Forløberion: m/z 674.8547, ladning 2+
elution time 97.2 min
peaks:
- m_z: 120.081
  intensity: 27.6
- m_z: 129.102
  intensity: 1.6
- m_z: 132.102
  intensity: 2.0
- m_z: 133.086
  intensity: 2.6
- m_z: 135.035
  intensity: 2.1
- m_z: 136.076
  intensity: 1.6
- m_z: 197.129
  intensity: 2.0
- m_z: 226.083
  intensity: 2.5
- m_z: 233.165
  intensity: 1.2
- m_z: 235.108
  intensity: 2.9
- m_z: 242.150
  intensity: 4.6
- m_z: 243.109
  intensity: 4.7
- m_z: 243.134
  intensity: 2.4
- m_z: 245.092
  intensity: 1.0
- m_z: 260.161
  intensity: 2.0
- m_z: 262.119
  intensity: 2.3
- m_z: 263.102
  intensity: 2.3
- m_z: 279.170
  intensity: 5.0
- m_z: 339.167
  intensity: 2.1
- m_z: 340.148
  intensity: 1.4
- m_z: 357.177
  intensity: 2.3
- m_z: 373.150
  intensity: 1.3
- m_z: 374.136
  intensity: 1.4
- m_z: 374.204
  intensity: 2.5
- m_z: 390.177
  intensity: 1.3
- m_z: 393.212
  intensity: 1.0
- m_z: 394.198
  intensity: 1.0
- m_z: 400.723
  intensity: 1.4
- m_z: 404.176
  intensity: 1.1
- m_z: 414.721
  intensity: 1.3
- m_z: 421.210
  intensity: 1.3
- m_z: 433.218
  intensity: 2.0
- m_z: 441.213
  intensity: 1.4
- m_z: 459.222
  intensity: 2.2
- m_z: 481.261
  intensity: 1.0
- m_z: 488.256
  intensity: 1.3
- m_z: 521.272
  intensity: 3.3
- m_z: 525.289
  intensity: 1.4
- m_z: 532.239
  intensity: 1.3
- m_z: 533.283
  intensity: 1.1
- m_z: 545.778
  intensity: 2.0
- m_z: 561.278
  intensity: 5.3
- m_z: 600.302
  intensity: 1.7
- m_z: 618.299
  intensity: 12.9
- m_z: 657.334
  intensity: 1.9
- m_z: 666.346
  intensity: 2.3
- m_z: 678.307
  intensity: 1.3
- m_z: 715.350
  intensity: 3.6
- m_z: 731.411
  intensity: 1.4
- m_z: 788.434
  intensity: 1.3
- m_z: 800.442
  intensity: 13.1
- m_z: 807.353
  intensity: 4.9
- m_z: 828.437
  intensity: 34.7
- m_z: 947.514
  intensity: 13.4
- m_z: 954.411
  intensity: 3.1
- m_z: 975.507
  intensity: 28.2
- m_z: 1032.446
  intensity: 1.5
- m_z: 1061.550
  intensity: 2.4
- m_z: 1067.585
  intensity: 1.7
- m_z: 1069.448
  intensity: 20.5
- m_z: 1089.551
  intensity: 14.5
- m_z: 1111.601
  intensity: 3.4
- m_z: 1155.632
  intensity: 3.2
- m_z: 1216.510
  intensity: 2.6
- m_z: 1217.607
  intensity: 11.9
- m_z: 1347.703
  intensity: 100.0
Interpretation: REFGAGPLFNQI
How sure: 99%
PTMs: none; Elemental formula: C62H93N17O17; Matched intensity: 52%; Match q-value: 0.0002; Protein's organism: Homo sapiens; Observed mass: 1347.695 Da; Order not shown by the fragments: R1-F3, G4-A5
Interpreted peaks:
y1: 132.10
y2: 260.16
y3: 374.20
y4: 521.27
y6: 731.41
y7: 788.43
b3: 433.22
b5: 561.28
b6: 618.30
b7: 715.35
b8: 828.44
b8(2+): 414.72
b9: 975.51
b9(2+): 488.26
b10: 1089.55
b11: 1217.61
y2-H2O: 242.15
y2-NH3: 243.13
y3-NH3: 357.18
b11-H2O(2+): 600.30
a5: 533.28
a8: 800.44
a9: 947.51
a10: 1061.55
p-NH3(2+): 666.35
int(NQ): 243.11
int(FN): 262.12
int(FNQ): 390.18
F immonium: 120.08
Likely co-fragmented peptide: KEYEQEFDFI (2+), giving y2 279.17, y3 394.20, b3 421.21, b5 678.31, b6 807.35, b8 1069.45, b9 1216.51

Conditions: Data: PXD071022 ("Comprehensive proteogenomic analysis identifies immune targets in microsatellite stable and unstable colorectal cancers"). Material from Homo sapiens was analysed. Sample details: material: primary tumor tissue (large intestine); clinical group: mucinous adenocarcinoma; extract: HLA class I peptides (W6/32 immunoprecipitation). Proteolytic digestion was not part of the sample preparation. Spectra from Orbitrap Ascend.